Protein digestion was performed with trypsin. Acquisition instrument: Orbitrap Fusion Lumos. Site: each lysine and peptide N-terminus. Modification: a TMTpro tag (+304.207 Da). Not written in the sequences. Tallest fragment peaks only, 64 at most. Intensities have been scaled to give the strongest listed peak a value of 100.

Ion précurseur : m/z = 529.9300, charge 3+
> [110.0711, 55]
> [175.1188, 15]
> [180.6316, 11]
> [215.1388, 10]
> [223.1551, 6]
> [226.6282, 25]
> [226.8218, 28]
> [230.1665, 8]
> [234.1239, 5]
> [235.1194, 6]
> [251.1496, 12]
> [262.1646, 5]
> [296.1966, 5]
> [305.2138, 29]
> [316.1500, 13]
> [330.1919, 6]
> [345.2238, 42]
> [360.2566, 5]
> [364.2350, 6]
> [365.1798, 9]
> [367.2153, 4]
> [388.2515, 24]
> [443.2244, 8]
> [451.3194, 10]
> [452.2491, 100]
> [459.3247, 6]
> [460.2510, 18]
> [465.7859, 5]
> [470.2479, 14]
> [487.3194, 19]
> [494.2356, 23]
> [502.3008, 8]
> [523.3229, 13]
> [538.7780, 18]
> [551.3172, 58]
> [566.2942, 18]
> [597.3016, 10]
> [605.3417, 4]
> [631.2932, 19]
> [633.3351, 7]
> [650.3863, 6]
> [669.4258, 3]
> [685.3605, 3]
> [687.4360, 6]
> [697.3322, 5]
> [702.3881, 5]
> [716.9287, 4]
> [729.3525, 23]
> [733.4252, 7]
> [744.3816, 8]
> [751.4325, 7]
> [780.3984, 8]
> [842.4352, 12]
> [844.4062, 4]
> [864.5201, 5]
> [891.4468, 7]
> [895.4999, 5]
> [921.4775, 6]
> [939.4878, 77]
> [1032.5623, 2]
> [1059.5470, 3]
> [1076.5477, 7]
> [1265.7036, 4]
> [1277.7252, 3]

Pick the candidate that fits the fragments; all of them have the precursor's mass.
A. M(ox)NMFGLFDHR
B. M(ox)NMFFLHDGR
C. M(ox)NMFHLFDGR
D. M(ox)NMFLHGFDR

M(ox)NMFLHGFDR, candidate D. b and y ions matched to peaks: 7 for A, 8 for B, 8 for C and 10 for D.

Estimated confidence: 99%
Labelled peaks: H immonium = 110.0711, y1 = 175.1188, int(LH-CO) = 223.1551, int(LH) = 251.1496, whole tag = 305.2138, y5(2+) = 316.1500, b1 = 452.2491, y4 = 494.2356, b2 = 566.2942, y5 = 631.2932, b3-CH4SO = 633.3351, b3 = 697.3322, y6 = 744.3816, b4-CH4SO = 780.3984, b4 = 844.4062, y7 = 891.4468